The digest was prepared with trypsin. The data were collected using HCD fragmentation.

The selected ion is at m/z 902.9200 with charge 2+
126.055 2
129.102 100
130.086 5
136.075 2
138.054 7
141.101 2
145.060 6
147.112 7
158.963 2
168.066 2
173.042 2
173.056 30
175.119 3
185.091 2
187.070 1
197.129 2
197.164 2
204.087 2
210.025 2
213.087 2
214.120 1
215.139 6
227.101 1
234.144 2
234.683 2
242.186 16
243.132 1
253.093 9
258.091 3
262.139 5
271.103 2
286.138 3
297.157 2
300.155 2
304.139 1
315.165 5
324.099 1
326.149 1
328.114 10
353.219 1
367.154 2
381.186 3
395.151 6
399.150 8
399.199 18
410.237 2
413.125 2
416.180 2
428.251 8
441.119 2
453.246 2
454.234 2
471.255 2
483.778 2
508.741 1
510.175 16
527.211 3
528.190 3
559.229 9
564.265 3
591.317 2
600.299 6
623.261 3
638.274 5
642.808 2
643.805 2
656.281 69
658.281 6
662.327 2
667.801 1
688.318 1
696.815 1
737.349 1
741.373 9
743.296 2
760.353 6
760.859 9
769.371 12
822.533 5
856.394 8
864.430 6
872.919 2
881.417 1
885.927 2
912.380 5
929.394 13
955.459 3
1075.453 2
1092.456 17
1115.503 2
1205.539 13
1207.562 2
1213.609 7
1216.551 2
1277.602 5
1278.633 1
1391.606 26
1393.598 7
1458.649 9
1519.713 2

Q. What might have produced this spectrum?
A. [+43.0058]-ELKGELYC[+57.0215]LPC[+57.0215]HDK
Assignment confidence: 0.99

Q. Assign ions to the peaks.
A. 129.102 -> y1-H2O, 130.086 -> y1-NH3, 136.075 -> Imm-Y, 145.060 -> a1, 147.112 -> y1, 173.056 -> b1, 187.070 -> int(GE), 215.139 -> int(EL-CO), 242.186 -> int(LK), 243.132 -> int(EL), 253.093 -> int(HD), 258.091 -> int(PC[+57.0215]), 262.139 -> y2, 286.138 -> b2, 297.157 -> int(KGE-H2O), 300.155 -> int(GEL), 315.165 -> int(KGE), 324.099 -> int(YC[+57.0215]), 381.186 -> y3-H2O, 395.151 -> int(PC[+57.0215]H), 399.199 -> y3, 413.125 -> int(C[+57.0215]HD), 428.251 -> int(LKGE), 453.246 -> b4-H2O, 454.234 -> b4-NH3, 471.255 -> b4, 510.175 -> int(PC[+57.0215]HD), 559.229 -> y4, 600.299 -> b5, 638.274 -> y5-H2O, 656.281 -> y5, 667.801 -> y10(2+), 760.353 -> y12(2+), 760.859 -> y12(2+) M+1, 769.371 -> y6, 929.394 -> y7, 1092.456 -> y8, 1205.539 -> y9, 1391.606 -> y11, 1519.713 -> y12

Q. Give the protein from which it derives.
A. LIM and senescent cell antigen-like-containing domain protein 1 (LIMS1, P48059), residues 174 to 187; number of other genes with the same peptide: 1.